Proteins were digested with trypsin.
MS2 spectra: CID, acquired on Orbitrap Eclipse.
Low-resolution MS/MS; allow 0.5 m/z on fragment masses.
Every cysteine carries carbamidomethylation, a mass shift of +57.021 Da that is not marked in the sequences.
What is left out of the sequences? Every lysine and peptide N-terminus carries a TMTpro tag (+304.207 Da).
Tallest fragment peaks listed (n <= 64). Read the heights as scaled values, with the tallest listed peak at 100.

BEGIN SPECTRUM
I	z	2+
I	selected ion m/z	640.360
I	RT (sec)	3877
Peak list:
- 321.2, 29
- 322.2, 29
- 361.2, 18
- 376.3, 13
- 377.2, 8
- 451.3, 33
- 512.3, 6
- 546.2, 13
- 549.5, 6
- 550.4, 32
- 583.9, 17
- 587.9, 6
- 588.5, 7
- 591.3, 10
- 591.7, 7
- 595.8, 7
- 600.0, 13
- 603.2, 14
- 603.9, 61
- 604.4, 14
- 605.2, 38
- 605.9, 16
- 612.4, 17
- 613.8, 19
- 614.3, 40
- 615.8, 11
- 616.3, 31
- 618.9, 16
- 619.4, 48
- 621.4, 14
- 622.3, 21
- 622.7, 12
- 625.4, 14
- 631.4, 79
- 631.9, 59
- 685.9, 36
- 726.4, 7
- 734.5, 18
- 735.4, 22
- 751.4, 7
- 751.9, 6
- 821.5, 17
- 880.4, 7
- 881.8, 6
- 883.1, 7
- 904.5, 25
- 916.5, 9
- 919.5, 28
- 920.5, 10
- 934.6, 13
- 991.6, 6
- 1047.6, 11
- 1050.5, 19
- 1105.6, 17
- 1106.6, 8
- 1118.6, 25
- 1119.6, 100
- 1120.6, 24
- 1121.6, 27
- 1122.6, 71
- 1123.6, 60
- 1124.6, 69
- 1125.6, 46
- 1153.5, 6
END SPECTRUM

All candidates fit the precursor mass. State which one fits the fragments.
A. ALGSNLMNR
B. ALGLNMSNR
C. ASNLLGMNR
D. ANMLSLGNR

It's D: ANMLSLGNR. Counting the matched b and y ions gives 6 for A, 7 for B, 4 for C and 9 for D.

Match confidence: 99%
Interpreted peaks: 376.3 b1, 546.2 y5, 603.2 b3-H2O, 604.4 b3-NH3, 621.4 b3, 631.4 precursor-H2O²⁺, 734.5 b4, 821.5 b5, 904.5 y8, 916.5 b6-H2O, 934.6 b6, 991.6 b7, 1105.6 b8, 1106.6 b8+i